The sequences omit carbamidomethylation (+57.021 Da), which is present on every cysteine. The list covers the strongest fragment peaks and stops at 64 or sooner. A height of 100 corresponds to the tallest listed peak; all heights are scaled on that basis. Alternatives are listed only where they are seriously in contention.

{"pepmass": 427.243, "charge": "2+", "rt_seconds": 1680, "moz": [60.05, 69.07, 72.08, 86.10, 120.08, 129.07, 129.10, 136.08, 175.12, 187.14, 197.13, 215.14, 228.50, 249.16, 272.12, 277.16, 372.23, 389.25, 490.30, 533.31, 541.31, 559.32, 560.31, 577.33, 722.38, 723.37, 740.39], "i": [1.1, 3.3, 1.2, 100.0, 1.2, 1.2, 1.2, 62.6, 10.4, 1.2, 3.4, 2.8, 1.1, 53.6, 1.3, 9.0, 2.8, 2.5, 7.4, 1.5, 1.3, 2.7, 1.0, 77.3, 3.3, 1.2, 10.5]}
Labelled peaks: 60.05 (imm. S); 86.10 (imm. L/I); 136.08 (imm. Y); 175.12 (y1); 187.14 (internal TL-28); 197.13 (internal TL-18); 215.14 (internal TL); 249.16 (a2); 277.16 (b2); 372.23 (y3-17); 389.25 (y3); 490.30 (y4); 559.32 (y5-18); 560.31 (y5-17); 577.33 (y5); 722.38 (y6-18); 723.37 (y6-17); 740.39 (y6)
Interpretation: IYSTTLR
ID confidence: confident
Lower-ranked matches: none
PTMs: none
Molecular formula: C38H64N10O12
Intensity explained: 96%
Taxon: Nasonia vitripennis
Precursor neutral mass: 852.471 Da
Order not shown by the fragments: T5-L6

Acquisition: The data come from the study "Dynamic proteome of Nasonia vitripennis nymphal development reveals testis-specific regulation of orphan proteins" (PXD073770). Organism: Nasonia vitripennis. Proteins were digested with trypsin. Spectra were acquired on Q Exactive HF.